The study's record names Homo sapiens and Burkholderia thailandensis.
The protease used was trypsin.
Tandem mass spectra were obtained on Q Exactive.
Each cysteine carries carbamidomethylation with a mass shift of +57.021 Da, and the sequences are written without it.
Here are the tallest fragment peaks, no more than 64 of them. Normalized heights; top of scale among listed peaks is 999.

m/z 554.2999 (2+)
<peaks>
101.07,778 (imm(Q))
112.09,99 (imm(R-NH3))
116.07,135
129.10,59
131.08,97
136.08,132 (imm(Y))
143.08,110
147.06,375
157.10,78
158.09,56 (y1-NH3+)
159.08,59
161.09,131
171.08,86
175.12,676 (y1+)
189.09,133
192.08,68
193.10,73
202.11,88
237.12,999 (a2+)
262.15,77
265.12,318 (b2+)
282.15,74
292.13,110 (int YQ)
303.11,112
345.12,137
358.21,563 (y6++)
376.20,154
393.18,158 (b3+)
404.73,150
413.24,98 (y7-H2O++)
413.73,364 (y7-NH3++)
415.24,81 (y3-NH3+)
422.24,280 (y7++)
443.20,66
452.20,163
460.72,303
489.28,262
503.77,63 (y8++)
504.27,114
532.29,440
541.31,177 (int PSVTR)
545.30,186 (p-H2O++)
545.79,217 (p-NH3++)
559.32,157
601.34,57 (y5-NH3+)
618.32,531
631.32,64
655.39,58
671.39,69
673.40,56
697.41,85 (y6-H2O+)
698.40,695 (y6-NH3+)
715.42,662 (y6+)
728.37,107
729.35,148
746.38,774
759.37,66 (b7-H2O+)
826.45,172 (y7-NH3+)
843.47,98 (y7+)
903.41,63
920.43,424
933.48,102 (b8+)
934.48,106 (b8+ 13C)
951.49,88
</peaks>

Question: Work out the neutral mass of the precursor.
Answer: M = (m/z − 1.00728) × 2 = 1106.585 Da.

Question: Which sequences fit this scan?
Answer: {"TYQPSVTRR": 0.95}